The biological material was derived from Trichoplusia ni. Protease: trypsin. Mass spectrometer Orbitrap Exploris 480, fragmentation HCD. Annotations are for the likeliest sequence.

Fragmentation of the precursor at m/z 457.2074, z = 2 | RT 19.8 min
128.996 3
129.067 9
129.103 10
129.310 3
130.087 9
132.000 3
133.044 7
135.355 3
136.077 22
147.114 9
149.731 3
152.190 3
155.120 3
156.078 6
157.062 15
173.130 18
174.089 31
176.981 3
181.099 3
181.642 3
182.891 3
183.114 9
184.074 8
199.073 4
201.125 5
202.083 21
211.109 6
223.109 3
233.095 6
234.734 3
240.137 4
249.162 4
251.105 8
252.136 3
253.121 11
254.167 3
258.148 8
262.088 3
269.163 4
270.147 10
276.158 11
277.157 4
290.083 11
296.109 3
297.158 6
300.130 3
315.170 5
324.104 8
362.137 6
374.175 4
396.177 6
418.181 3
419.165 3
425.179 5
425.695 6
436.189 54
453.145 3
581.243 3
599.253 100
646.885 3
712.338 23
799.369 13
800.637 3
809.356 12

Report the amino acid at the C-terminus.
Lysine, K.

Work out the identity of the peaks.
599.253 y4
436.189 y3
174.089 a2
712.338 y5
136.077 immonium Y
202.083 b2
173.130 int SL-CO
799.369 y6
276.158 y2
290.083 int C(cam)E
129.103 y1-H2O
147.114 y1
183.114 int SL-H2O
130.087 y1-NH3
184.074 b2-H2O
324.104 int YC(cam)
258.148 y2-H2O
133.044 immonium C(cam)
297.158 b3-H2O
315.170 b3
201.125 int SL
249.162 int LY-CO
277.157 int LY
453.145 int YC(cam)E
419.165 y3-NH3
418.181 y3-H2O
262.088 int C(cam)E-CO
300.130 y4^2
581.243 y4-H2O
296.109 int YC(cam)-CO

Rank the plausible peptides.
NSLYC(cam)EK (99%)

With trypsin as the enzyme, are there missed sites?
Missed sites: 0.

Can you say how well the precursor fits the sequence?
Calc. m/z 457.2078, error -1.0 ppm.